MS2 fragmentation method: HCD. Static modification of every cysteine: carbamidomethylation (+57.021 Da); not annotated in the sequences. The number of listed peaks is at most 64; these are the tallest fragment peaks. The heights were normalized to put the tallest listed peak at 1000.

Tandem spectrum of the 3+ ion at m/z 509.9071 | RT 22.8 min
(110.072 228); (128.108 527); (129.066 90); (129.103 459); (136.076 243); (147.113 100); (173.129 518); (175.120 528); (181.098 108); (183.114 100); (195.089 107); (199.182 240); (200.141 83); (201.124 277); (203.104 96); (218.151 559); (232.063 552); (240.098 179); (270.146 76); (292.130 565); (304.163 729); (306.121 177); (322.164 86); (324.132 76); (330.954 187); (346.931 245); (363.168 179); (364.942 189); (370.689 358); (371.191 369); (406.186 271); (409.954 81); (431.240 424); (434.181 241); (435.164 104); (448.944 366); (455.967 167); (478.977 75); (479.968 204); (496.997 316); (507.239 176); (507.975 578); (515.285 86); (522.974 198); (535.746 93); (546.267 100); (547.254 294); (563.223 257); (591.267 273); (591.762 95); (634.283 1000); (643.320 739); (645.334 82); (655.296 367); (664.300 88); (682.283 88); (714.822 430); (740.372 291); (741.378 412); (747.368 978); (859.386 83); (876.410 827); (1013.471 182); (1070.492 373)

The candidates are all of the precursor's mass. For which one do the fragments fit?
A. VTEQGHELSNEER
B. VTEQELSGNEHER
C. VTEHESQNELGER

VTEQGHELSNEER, candidate A. In terms of matched b and y ions, the counts are 13 for A, 7 for B and 7 for C.

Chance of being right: 0.99
Matched peaks: 110.072 -> Imm-H, 173.129 -> a2, 175.120 -> y1, 183.114 -> b2-H2O, 195.089 -> int(GH), 201.124 -> b2, 304.163 -> y2, 306.121 -> int(GHE-H2O), 324.132 -> int(GHE), 507.239 -> y8^2, 535.746 -> y9^2, 547.254 -> y4, 591.267 -> y10-NH3^2, 634.283 -> y5, 655.296 -> y11-H2O^2, 664.300 -> y11^2, 714.822 -> y12^2, 747.368 -> y6, 859.386 -> y7-NH3, 876.410 -> y7, 1013.471 -> y8, 1070.492 -> y9